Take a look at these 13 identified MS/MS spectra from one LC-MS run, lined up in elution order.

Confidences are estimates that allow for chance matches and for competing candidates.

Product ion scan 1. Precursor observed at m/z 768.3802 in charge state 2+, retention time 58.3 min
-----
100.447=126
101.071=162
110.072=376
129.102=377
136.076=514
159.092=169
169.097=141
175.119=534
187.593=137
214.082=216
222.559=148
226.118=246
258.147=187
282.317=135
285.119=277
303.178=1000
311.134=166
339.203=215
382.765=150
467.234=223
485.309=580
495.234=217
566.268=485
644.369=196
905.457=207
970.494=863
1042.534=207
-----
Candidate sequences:
1) GKDGHAPNDLLDQR - 90%
Molecular formula: C63H102N22O23
Peak annotations: 101.071 (immonium Q); 110.072 (immonium H); 169.097 (b2-NH3); 175.119 (y1); 303.178 (y2); 467.234 (a5); 495.234 (b5); 566.268 (b6); 644.369 (y5); 970.494 (y8)

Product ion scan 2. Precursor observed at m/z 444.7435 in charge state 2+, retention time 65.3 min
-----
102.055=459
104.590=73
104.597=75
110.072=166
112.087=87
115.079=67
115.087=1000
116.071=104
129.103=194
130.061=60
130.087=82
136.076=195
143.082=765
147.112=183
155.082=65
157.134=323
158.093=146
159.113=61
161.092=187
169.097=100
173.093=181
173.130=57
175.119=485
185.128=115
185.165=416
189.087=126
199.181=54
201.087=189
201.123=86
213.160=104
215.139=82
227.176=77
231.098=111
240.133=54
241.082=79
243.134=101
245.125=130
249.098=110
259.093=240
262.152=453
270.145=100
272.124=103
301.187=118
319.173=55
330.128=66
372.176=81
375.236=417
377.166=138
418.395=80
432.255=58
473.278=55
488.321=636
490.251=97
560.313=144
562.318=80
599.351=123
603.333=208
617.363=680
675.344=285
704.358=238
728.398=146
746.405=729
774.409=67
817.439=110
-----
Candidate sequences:
1) AAEELISR - 99%
Molecular formula: C37H65N11O14
Peak annotations: 102.055 (immonium E); 112.087 (immonium R-NH3); 115.087 (a2); 143.082 (b2); 158.093 (y1-NH3); 173.093 (internal-AE-CO); 173.130 (internal-IS-CO); 175.119 (y1); 199.181 (internal-LI-CO); 201.087 (internal-AE); 201.123 (internal-IS); 215.139 (internal-EL-CO); 227.176 (internal-LI); 231.098 (internal-EE-CO); 241.082 (internal-EE-H2O); 243.134 (internal-EL); 245.125 (y2-NH3); 259.093 (internal-EE); 262.152 (y2); 272.124 (b3); 330.128 (internal-AEE); 372.176 (internal-EEL); 375.236 (y3); 488.321 (y4); 599.351 (y5-H2O); 617.363 (y5); 728.398 (y6-H2O); 746.405 (y6); 817.439 (y7)
Looks chimeric with: LVDQLSGR, 2+, precursor 444.25. Ions: 213.160 (b2); 319.173 (y3); 432.255 (y4); 560.313 (y5); 675.344 (y6); 774.409 (y7)

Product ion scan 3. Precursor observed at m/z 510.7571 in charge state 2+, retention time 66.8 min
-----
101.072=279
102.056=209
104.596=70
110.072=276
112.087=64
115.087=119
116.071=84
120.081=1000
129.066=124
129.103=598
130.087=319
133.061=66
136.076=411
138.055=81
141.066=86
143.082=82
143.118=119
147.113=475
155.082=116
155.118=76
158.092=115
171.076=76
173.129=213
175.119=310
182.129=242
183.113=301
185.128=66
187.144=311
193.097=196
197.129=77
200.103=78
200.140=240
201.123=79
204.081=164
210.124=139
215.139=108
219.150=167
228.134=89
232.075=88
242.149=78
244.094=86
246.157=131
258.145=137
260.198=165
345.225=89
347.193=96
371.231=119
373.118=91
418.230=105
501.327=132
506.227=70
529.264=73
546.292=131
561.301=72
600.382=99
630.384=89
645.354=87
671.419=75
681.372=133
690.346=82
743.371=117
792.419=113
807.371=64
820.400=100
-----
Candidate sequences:
1) ENM(+15.99)ELQLK - 99%
Molecular formula: C42H73N11O16S
Peak annotations: 101.072 (immonium Q); 102.056 (a1); 129.103 (y1-H2O); 130.087 (y1-NH3); 147.113 (y1); 244.094 (b2); 260.198 (y2); 371.231 (y3-NH3); 373.118 (b3-H2O); 630.384 (y5)
Looks chimeric with: QVFVQAAEK, 2+, precursor 510.28. Ions: 228.134 (b2); 347.193 (y3); 418.230 (y4); 546.292 (y5); 645.354 (y6)

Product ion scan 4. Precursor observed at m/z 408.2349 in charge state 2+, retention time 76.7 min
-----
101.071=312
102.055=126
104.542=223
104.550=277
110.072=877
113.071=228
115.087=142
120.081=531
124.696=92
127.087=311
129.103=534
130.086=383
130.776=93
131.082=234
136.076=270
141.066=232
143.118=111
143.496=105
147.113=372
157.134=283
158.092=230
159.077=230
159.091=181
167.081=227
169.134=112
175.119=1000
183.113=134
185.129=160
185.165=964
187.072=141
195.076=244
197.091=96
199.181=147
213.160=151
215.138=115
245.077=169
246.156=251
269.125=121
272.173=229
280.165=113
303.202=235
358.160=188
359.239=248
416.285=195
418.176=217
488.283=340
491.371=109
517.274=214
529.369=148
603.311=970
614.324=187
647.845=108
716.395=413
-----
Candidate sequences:
1) VLDEIAR - 95%
Molecular formula: C35H62N10O12
Peak annotations: 102.055 (immonium E); 158.092 (y1-NH3); 175.119 (y1); 185.165 (a2); 213.160 (b2); 246.156 (y2); 358.160 (internal-LDE); 359.239 (y3); 488.283 (y4); 603.311 (y5); 716.395 (y6)

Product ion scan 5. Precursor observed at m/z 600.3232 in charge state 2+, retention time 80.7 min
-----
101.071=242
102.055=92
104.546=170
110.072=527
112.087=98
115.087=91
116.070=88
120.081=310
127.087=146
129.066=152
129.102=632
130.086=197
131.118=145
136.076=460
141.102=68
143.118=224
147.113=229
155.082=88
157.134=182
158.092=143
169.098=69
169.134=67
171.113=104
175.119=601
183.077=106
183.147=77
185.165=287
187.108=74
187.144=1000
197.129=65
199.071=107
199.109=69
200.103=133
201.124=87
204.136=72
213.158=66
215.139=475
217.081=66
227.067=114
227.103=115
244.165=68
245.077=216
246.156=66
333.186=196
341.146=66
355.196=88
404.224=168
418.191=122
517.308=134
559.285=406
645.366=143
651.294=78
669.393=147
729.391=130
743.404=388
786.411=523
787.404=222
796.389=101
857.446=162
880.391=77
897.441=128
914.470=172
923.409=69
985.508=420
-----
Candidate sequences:
1) TLAQGGLPEGTR - 99%
Molecular formula: C50H86N16O18
Peak annotations: 101.071 (immonium Q); 102.055 (immonium E); 112.087 (immonium R-NH3); 158.092 (y1-NH3); 175.119 (y1); 187.144 (a2); 197.129 (b2-H2O); 215.139 (b2); 333.186 (y3); 559.285 (y5); 729.391 (y7); 786.411 (y8); 897.441 (y9-NH3); 914.470 (y9); 985.508 (y10)
Looks chimeric with: EDVNPEIASAR, 2+, precursor 600.80. Ions: 245.077 (b2); 246.156 (y2); 404.224 (y4); 517.308 (y5); 743.404 (y7); 857.446 (y8)

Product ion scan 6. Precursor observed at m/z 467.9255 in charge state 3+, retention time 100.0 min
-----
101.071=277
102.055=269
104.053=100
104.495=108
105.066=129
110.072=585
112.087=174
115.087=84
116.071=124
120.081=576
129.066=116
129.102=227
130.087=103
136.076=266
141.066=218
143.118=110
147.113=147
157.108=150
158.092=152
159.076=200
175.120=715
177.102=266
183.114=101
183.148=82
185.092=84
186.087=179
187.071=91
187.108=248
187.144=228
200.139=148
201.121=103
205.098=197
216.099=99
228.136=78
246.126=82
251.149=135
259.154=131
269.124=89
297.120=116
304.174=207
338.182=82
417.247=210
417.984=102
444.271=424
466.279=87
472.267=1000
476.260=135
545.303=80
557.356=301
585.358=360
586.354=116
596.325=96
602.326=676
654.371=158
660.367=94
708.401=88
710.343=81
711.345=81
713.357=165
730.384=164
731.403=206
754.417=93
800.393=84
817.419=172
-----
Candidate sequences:
1) RFPALSQGQLER - 99%
Molecular formula: C61H100N20O18
Peak annotations: 101.071 (immonium Q); 102.055 (immonium E); 112.087 (immonium R-NH3); 120.081 (immonium F); 157.108 (y1-H2O); 158.092 (y1-NH3); 175.120 (y1); 201.121 (b3(2+)); 304.174 (b2); 417.247 (y3); 444.271 (a4); 472.267 (b4); 545.303 (y4); 557.356 (a5); 585.358 (b5); 602.326 (y5); 654.371 (b6-H2O); 713.357 (y6-NH3); 730.384 (y6); 800.393 (y7-NH3); 817.419 (y7)

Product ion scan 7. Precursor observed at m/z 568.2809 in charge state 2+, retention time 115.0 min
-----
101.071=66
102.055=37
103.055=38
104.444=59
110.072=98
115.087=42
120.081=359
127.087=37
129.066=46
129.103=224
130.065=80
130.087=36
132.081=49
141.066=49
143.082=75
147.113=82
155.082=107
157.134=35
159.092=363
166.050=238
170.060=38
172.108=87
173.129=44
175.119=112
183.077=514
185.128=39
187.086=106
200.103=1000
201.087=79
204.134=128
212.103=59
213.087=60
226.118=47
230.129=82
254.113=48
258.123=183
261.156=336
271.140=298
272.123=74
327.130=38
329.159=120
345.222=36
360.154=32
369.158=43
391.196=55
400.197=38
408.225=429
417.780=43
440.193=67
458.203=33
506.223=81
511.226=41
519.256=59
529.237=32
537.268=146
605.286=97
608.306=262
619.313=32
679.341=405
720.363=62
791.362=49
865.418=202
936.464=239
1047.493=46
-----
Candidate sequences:
1) AQAWAAEFGGK - 99%
Molecular formula: C52H74N14O15
Peak annotations: 101.071 (immonium Q); 102.055 (immonium E); 115.087 (internal-AA-CO); 120.081 (immonium F); 129.103 (y1-H2O); 130.087 (y1-NH3); 143.082 (internal-AA); 147.113 (y1); 159.092 (immonium W); 172.108 (a2); 183.077 (b2-NH3); 200.103 (b2); 201.087 (internal-AE); 204.134 (y2); 230.129 (internal-AW-CO); 254.113 (b3-NH3); 258.123 (internal-AW); 261.156 (y3); 271.140 (b3); 272.123 (internal-AAE); 329.159 (internal-AWA); 391.196 (y4-NH3); 400.197 (internal-AWAA); 408.225 (y4); 440.193 (b4-NH3); 458.203 (internal-WAAE); 511.226 (b5-NH3); 519.256 (y5-H2O); 537.268 (y5); 608.306 (y6); 679.341 (y7); 865.418 (y8); 936.464 (y9); 1047.493 (y10-NH3)

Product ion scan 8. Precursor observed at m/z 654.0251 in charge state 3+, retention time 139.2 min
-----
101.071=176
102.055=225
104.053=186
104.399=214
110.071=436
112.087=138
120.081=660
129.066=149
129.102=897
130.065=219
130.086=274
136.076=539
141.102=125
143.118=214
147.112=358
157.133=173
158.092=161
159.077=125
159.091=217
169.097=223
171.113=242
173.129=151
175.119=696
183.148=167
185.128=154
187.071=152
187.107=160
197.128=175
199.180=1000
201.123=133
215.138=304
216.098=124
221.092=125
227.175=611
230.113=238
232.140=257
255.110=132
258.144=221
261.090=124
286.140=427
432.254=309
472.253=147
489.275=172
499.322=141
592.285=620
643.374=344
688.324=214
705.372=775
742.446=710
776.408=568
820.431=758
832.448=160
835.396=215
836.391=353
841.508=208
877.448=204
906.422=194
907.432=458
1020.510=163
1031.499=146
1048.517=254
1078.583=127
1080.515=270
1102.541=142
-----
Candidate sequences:
1) KSVALSGVVAGNTALC(+57.02)TVGR - 99%
Molecular formula: C82H146N26O27S
Peak annotations: 112.087 (immonium R-NH3); 158.092 (y1-NH3); 175.119 (y1); 232.140 (y2); 258.144 (internal-SVA); 432.254 (y4); 499.322 (b5); 592.285 (y5); 643.374 (b7); 705.372 (y6); 742.446 (b8); 776.408 (y7); 841.508 (b9); 877.448 (y8); 1031.499 (y10-NH3); 1048.517 (y10); 1102.541 (y11-NH3)
Looks chimeric with: ADVLAFSEAPER, 2+, precursor 652.83. Ions: 187.071 (b2); 286.140 (b3); 472.253 (y4); 688.324 (y6); 835.396 (y7)

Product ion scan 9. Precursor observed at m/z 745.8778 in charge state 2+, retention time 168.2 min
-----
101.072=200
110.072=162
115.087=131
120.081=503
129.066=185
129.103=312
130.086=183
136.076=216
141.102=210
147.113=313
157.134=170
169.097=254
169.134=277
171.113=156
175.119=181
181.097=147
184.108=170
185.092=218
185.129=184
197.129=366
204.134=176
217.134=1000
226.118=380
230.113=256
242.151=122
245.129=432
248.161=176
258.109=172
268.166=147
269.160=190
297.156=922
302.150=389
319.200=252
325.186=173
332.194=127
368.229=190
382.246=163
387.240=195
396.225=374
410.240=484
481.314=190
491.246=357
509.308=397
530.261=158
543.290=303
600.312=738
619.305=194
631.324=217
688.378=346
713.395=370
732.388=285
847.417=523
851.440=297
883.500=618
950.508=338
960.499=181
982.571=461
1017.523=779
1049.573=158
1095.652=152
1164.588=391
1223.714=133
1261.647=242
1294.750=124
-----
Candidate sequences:
1) GATPFGIDLQGDATK - 99%
Molecular formula: C65H103N17O23
Peak annotations: 101.072 (a2); 120.081 (immonium F); 129.066 (b2); 129.103 (y1-H2O); 130.086 (y1-NH3); 147.113 (y1); 230.113 (b3); 248.161 (y2); 302.150 (internal-PFG); 319.200 (y3); 491.246 (y5); 530.261 (internal-PFGID); 619.305 (y6); 631.324 (y12(2+)); 732.388 (y7); 847.417 (y8); 960.499 (y9); 1017.523 (y10); 1164.588 (y11); 1261.647 (y12)
Looks chimeric with: VPAGAIVGIIGPNGAGK, 2+, precursor 745.94. Ions: 197.129 (b2); 204.134 (y2); 268.166 (b3); 325.186 (b4); 332.194 (y4); 396.225 (b5); 509.308 (b6); 543.290 (y6); 600.312 (y7); 713.395 (y8); 883.500 (y10); 982.571 (y11); 1095.652 (y12); 1223.714 (y14); 1294.750 (y15)

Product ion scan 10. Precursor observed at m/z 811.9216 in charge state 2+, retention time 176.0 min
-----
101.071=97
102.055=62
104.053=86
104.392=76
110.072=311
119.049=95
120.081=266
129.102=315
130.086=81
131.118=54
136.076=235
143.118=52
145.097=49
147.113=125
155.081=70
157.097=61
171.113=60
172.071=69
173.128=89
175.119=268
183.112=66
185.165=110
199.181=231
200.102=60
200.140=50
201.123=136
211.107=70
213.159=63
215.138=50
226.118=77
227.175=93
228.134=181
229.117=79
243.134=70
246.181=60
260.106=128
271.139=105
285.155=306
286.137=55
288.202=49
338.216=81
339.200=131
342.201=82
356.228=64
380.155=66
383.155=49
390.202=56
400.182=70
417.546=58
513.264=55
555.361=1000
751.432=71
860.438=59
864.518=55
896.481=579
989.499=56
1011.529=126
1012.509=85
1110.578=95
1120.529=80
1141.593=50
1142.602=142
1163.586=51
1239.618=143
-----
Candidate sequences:
1) LNGVEVDPEDPGLLR - 99%
Molecular formula: C70H115N19O25
Peak annotations: 102.055 (immonium E); 175.119 (y1); 200.140 (a2); 211.107 (b2-NH3); 228.134 (b2); 271.139 (internal-NGV); 285.155 (b3); 286.137 (internal-GVE); 288.202 (y2); 400.182 (internal-NGVE); 513.264 (b5); 555.361 (y5); 896.481 (y8); 1110.578 (y10); 1239.618 (y11)

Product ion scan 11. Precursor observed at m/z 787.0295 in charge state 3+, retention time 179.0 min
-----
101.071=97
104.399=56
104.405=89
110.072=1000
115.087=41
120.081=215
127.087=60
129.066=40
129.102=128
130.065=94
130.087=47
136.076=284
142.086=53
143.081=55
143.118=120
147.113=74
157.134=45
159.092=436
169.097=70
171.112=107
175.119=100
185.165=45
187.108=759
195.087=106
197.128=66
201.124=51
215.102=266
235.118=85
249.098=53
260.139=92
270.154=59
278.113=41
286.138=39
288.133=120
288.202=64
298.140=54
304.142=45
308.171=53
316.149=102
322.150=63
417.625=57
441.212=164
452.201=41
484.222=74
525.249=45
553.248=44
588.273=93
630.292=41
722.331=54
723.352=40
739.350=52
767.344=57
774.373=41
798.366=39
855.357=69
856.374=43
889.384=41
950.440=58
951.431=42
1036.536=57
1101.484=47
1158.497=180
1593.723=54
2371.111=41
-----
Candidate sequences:
1) DVTWQHPSHIGPDDSVFHGLD - 99%
Molecular formula: C105H147N29O34
Peak annotations: 101.071 (immonium Q); 110.072 (immonium H); 120.081 (immonium F); 143.118 (internal-IG-CO); 159.092 (immonium W); 171.112 (internal-IG); 187.108 (a2); 195.087 (internal-HG); 201.124 (internal-VT); 215.102 (b2); 235.118 (internal-HP); 260.139 (internal-TW-CO); 286.138 (y3-H2O); 288.133 (internal-TW); 298.140 (b3-H2O); 304.142 (internal-HPS-H2O); 308.171 (internal-HIG); 316.149 (b3); 322.150 (internal-HPS); 441.212 (y4); 452.201 (internal-WQH); 484.222 (b4-H2O); 553.248 (internal-TWQH); 588.273 (y5); 630.292 (b5); 739.350 (y14-H2O(2+)); 767.344 (b6); 774.373 (y7); 951.431 (b8); 1101.484 (y10); 1158.497 (y11)

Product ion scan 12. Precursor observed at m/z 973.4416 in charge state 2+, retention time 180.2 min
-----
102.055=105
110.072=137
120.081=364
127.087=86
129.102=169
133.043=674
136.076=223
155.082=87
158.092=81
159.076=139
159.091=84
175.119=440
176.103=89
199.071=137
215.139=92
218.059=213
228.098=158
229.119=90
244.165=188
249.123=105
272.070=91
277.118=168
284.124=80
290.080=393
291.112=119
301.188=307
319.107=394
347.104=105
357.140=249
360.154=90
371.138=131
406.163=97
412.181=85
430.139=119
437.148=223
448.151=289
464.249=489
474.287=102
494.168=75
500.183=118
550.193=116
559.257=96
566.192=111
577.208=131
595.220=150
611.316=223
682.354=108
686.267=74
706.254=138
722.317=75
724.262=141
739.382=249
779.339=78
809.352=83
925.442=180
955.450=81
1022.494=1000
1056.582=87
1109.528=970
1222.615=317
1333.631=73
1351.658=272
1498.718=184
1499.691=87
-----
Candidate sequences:
1) TGC(+57.02)EFEISPGEGAFYGPK - 90%
Molecular formula: C87H124N20O29S
Peak annotations: 102.055 (immonium E); 120.081 (immonium F); 127.087 (internal-PG-CO); 129.102 (y1-H2O); 133.043 (immonium C(cam)); 136.076 (immonium Y); 155.082 (internal-PG); 159.076 (b2); 218.059 (internal-GC(+57.02)); 244.165 (y2); 249.123 (internal-EF-CO); 272.070 (internal-C(+57.02)E-H2O); 277.118 (internal-EF); 284.124 (internal-PGE); 290.080 (internal-C(+57.02)E); 291.112 (a3); 301.188 (y3); 319.107 (b3); 347.104 (internal-GC(+57.02)E); 406.163 (internal-EFE); 412.181 (internal-PGEGA); 430.139 (b4-H2O); 437.148 (internal-C(+57.02)EF); 448.151 (b4); 464.249 (y4); 494.168 (internal-GC(+57.02)EF); 566.192 (internal-C(+57.02)EFE); 577.208 (b5-H2O); 595.220 (b5); 611.316 (y5); 682.354 (y6); 706.254 (b6-H2O); 724.262 (b6); 739.382 (y7); 925.442 (y9); 1022.494 (y10); 1109.528 (y11); 1222.615 (y12); 1333.631 (y13-H2O); 1351.658 (y13); 1498.718 (y14)

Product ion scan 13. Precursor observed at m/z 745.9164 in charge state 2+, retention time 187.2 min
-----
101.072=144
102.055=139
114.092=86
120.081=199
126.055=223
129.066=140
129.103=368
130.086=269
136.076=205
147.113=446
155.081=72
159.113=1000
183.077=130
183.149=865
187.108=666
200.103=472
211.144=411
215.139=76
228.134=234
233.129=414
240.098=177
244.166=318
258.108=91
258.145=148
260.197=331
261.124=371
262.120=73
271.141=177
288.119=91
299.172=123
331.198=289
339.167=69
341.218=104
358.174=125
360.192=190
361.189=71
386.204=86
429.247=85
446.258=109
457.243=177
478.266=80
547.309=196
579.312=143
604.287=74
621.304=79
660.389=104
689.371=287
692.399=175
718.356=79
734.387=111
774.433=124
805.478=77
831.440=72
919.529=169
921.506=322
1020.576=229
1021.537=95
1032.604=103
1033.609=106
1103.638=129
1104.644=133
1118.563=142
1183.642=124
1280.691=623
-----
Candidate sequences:
1) LPPYVFNITGELK - 99%
Molecular formula: C72H111N15O19
Peak annotations: 102.055 (immonium E); 120.081 (immonium F); 129.103 (y1-H2O); 130.086 (y1-NH3); 136.076 (immonium Y); 147.113 (y1); 183.149 (a2); 211.144 (b2); 260.197 (y2); 288.119 (internal-TGE); 358.174 (internal-PPY); 360.192 (internal-PYV); 361.189 (internal-VFN); 386.204 (internal-NITG); 446.258 (y4); 457.243 (internal-PPYV); 547.309 (y5); 621.304 (internal-PYVFN); 660.389 (y6); 689.371 (y12(2+)); 718.356 (internal-PPYVFN); 734.387 (internal-PYVFNI); 774.433 (y7); 831.440 (b7); 921.506 (y8); 1020.576 (y9); 1183.642 (y10); 1280.691 (y11)

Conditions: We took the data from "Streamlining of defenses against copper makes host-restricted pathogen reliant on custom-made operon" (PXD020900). Taxon: Bordetella bronchiseptica. The study examines how Bordetella species cope with copper excess. Bacteria grown in Stainer-Scholte medium with or without 2 mM CuSO4 were analysed by shotgun proteomics of soluble and insoluble fractions to find copper-induced proteins. Sample details: material: cells; medium: Stainer-Scholte medium. Proteins were subjected to digestion with trypsin. Instrument = Q Exactive.